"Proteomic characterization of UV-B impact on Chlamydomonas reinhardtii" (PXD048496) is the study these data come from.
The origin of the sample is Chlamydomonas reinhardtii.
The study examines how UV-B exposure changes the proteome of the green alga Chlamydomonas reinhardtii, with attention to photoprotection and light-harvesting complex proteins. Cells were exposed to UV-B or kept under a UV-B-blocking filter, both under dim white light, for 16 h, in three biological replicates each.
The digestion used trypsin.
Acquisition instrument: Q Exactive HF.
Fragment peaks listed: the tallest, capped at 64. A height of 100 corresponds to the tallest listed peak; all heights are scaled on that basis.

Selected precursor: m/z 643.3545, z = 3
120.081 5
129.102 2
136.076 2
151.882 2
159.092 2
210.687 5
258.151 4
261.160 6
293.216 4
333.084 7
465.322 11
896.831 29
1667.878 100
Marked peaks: 261.16 b2 | 1667.88 b16 | 129.10 y1-H2O | 120.08 imm(F) | 136.08 imm(Y)
Candidate peptides:
1) FLVAYEAAGVSFSLVLNK | 0.60
2) something else | 0.40
Neutral mass: 1927.042 Da